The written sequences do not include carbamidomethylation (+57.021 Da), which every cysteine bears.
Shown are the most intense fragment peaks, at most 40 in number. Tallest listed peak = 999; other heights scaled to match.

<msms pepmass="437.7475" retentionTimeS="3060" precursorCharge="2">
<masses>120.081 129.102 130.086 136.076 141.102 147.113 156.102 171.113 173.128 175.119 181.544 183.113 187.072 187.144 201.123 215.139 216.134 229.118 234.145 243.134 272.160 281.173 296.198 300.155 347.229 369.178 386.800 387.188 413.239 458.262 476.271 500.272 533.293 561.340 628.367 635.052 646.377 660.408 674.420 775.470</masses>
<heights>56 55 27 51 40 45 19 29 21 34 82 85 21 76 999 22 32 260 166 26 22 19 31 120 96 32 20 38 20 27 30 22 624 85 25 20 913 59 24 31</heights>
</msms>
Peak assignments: [(147.113, "y1"), (234.145, "y2"), (347.229, "y3"), (476.271, "y4"), (533.293, "y5"), (646.377, "y6"), (229.118, "b2"), (129.102, "y1-H2O"), (130.086, "y1-NH3"), (216.134, "y2-H2O"), (458.262, "y4-H2O"), (628.367, "y6-H2O"), (201.123, "a2"), (171.113, "int. LG"), (187.072, "int. GE"), (215.139, "int. EL-CO"), (243.134, "int. EL"), (300.155, "int. LGE"), (387.188, "int. GELS"), (413.239, "int. LLGE")]
Best match: DLLGELSK
Assignment confidence: secure
Elemental formula: C38H67N9O14
Theoretical neutral mass: 873.4807 Da
Precursor mass error: -0.3 ppm
Bond coverage: 6 of 7
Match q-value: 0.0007
Protein's organism: Homo sapiens

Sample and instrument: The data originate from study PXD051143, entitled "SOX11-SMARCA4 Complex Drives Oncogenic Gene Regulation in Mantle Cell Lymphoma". Species of origin: Homo sapiens. Sample conditions: strain: JVM2; material: nuclear protein extract; genotype: BioID2 only (control); treatment: doxycycline 0.1 ug/mL and biotin 50 uM; time: 24 h; extract: streptavidin pull-down of biotinylated proteins. The peptides result from digestion with trypsin. Instrument used: Orbitrap Fusion Lumos. Fragmentation used: HCD.